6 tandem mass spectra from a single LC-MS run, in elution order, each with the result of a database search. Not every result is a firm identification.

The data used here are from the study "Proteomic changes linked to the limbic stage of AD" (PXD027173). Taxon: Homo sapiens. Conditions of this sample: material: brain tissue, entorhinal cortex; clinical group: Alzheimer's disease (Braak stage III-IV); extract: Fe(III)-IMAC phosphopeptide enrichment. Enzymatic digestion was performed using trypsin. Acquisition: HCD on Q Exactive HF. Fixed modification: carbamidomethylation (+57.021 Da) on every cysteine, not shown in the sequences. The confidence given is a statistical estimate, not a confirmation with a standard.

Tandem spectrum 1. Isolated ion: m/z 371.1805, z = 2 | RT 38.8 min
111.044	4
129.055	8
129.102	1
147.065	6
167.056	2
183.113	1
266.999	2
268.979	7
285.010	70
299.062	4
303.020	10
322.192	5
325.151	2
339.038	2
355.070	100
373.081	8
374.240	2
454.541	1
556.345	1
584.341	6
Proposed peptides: {"SS(ph)GGLLK": 0.35, "S(ph)SGGLLK": 0.25}
Matched peaks for the first candidate: y1-H2O = 129.102; y6-H3PO4 = 556.345; parent-H3PO4++ = 322.192

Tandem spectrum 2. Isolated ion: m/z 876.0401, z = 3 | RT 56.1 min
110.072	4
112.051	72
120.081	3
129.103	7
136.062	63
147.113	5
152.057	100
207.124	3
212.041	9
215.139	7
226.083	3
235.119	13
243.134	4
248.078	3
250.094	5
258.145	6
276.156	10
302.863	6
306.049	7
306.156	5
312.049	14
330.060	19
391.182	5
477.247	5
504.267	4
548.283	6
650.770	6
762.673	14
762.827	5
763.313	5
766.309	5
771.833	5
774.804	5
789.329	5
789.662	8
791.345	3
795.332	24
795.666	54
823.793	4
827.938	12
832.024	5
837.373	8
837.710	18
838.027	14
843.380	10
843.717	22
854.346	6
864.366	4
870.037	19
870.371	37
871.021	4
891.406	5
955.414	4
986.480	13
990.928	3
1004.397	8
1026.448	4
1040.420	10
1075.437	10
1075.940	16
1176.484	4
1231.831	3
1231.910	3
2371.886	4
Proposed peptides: {"ELPHAAGAGDASDHSGS(ph)PEQQLDEK": 0.55, "ELPHAAGAGDASDHS(ph)GSPEQQLDEK": 0.30}
Matched peaks for the first candidate: y1 = 147.113; y2 = 276.156; y3 = 391.182; y4 = 504.267; y8 = 986.480; y15++ = 854.346; y19++ = 1004.397; y21++ = 1075.437; y23+++ = 795.332; b2 = 243.134; b4 = 477.247; b5 = 548.283; y1-H2O = 129.103; y2-H2O = 258.145; y13-H2O++ = 766.309; y19-H3PO4++ = 955.414; y20-H3PO4++ = 990.928; y21-H3PO4++ = 1026.448; b17-H3PO4++ = 771.833; a2 = 215.139; parent-H3PO4+++ = 843.380; parent-H2O+++ = 870.037; parent-NH3+++ = 870.371; PHA internal = 306.156; Imm-H = 110.072; y23+++ isotope = 795.666; parent-H3PO4+++ isotope = 843.717; y21++ isotope = 1075.940

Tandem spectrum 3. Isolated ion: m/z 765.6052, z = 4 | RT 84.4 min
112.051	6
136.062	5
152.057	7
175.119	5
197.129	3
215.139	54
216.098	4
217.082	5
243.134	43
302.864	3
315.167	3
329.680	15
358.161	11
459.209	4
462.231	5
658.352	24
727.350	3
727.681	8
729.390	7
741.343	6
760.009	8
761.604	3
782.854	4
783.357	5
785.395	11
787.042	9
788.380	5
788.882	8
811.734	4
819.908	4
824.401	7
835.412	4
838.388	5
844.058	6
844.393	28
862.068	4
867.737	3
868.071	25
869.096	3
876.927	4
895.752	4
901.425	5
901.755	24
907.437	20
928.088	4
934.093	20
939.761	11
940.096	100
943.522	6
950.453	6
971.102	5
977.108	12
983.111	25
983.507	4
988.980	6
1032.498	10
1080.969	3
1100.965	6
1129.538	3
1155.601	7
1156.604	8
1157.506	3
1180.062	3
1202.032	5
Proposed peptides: {"LEDTAGDTGHSSLEAPRS(ph)PDTLAPVASER": 0.80}
Matched peaks: y1 = 175.119; y4 = 462.231; y6 = 658.352; y6++ = 329.680; y7 = 729.390; y9 = 943.522; y11 = 1155.601; y14++ = 788.380; y24+++ = 844.058; y25+++ = 867.737; y26+++ = 901.425; y27+++ = 939.761; b2 = 243.134; b3 = 358.161; b4 = 459.209; b21-NH3++ = 1100.965; b22-NH3++ = 1157.506; a2 = 215.139; y14++ isotope = 788.882; y11 isotope = 1156.604

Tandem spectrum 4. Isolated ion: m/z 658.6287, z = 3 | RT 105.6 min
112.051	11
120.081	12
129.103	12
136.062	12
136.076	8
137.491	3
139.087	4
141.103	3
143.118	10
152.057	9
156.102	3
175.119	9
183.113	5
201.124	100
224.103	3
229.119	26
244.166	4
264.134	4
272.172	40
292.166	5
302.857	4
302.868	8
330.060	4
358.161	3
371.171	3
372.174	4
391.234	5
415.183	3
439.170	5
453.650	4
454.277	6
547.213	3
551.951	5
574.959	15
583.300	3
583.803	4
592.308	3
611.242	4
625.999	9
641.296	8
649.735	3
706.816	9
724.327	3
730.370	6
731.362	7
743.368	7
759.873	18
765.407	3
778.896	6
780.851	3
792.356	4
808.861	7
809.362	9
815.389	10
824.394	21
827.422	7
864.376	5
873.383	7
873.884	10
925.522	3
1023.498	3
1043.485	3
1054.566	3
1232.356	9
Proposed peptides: {"DIEGFMEENQTKLS(ph)PR": 0.99}
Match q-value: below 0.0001
Matched peaks: y1 = 175.119; y2 = 272.172; y3 = 439.170; y8 = 1023.498; y10++ = 641.296; y11++ = 706.816; y13++ = 808.861; y14++ = 873.383; b2 = 229.119; b3 = 358.161; b4 = 415.183; y4-H3PO4 = 454.277; y8-H3PO4 = 925.522; y9-H3PO4 = 1054.566; y10-H3PO4++ = 592.308; y12-H3PO4++ = 731.362; y13-H3PO4++ = 759.873; y14-H3PO4++ = 824.394; y14-H2O++ = 864.376; a2 = 201.124; Imm-F = 120.081; y13++ isotope = 809.362; y14++ isotope = 873.884

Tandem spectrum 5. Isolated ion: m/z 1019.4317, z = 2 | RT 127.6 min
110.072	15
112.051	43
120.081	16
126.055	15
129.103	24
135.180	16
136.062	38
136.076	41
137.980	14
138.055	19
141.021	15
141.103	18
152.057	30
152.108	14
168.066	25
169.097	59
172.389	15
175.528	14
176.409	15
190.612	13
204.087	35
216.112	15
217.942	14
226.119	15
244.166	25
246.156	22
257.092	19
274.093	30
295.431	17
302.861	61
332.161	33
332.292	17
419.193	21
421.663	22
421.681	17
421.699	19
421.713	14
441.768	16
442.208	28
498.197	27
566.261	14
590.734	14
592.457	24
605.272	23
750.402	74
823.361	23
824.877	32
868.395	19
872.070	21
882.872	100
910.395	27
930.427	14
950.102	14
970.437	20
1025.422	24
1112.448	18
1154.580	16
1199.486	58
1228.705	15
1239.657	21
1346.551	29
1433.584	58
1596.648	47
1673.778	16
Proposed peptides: {"WSPAYSFSSDSPLDSS(ph)PK": 0.65, "WSPAYSFSSDSPLDS(ph)SPK": 0.35}
Matched peaks for the first candidate: y2 = 244.166; y4 = 498.197; y7 = 823.361; y8 = 910.395; y9 = 1025.422; y10 = 1112.448; y11 = 1199.486; y12 = 1346.551; y13 = 1433.584; y14 = 1596.648; y16++ = 882.872; b4 = 442.208; b5 = 605.272; y1-H2O = 129.103; parent-H3PO4++ = 970.437; PAY internal = 332.161; SPAY internal = 419.193; PAYSF internal = 566.261; Imm-F = 120.081; Imm-Y = 136.076

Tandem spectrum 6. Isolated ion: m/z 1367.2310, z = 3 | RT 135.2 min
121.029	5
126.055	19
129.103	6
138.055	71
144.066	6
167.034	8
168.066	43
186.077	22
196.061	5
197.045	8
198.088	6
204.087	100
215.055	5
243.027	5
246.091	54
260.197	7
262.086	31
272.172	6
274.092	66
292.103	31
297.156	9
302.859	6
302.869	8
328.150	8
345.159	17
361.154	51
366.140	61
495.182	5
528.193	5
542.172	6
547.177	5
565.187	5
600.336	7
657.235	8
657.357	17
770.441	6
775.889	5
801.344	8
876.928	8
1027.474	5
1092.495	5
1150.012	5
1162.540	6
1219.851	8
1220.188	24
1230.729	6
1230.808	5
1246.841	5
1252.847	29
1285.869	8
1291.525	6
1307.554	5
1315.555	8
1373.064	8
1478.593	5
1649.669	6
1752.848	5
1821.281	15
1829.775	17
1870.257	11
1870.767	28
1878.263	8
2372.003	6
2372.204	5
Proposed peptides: {"M(ox)NVPET(ph)MNEVLDMSDDEGEDAMTGDTDKYLGPQDLK": 0.35, "M(ox)NVPETMNEVLDMS(ph)DDEGEDAMTGDTDKYLGPQDLK": 0.35, "MNVPET(ph)MNEVLDM(ox)SDDEGEDAMTGDTDKYLGPQDLK": 0.10, "MNVPET(ph)M(ox)NEVLDMSDDEGEDAMTGDTDKYLGPQDLK": 0.10}
Matched peaks for the first candidate: y2 = 260.197; y5 = 600.336; y6 = 657.357; y7 = 770.441; y14++ = 775.889; y16 = 1752.848; y16++ = 876.928; y19++ = 1027.474; y33++ = 1870.257; b2 = 262.086; b3 = 361.154; y1-H2O = 129.103; y24-NH3++ = 1307.554; y33-H3PO4++ = 1821.281; b2-CH4SO = 198.088; b3-CH4SO = 297.156; y33++ isotope = 1870.767